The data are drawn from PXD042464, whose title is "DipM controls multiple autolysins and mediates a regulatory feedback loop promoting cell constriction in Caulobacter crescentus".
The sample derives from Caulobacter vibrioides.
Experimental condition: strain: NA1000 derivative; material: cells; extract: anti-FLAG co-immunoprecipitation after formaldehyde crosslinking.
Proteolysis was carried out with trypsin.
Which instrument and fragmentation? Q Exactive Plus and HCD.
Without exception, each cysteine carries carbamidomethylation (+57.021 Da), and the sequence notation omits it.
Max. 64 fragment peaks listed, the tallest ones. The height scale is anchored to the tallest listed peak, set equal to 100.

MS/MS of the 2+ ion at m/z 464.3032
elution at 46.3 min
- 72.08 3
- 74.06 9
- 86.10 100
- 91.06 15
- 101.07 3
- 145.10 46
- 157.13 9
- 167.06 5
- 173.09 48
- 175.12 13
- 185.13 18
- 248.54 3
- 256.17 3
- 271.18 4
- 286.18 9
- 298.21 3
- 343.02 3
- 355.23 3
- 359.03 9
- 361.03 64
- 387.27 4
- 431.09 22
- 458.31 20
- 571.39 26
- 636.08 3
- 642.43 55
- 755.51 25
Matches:
1) TAIALAVLR (confident)
Chemical formula: C42H78N12O11; Calculated monoisotopic mass: 926.5913 Da; Explained intensity: 76%; Backbone bonds with an ion: 6 of 8; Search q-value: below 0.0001; Protein: ABC transporter, ATP-binding protein (CCNA_01586, A0A0H3C8C0); Protein positions: 145-153; Measured neutral mass: 926.592 Da
Identified fragments:
- 72.08 3 (immonium V)
- 74.06 9 (a1)
- 86.10 100 (immonium L/I)
- 91.06 15 (unassigned)
- 101.07 3 (unassigned)
- 145.10 46 (a2)
- 157.13 9 (AI-28 internal)
- 167.06 5 (unassigned)
- 173.09 48 (b2)
- 175.12 13 (y1)
- 185.13 18 (AI internal)
- 248.54 3 (unassigned)
- 256.17 3 (AIA internal)
- 271.18 4 (y2-17)
- 286.18 9 (b3)
- 298.21 3 (IAL internal)
- 343.02 3 (unassigned)
- 355.23 3 (ALAV internal)
- 359.03 9 (unassigned)
- 361.03 64 (unassigned)
- 387.27 4 (y3)
- 431.09 22 (unassigned)
- 458.31 20 (y4)
- 571.39 26 (y5)
- 636.08 3 (unassigned)
- 642.43 55 (y6)
- 755.51 25 (y7)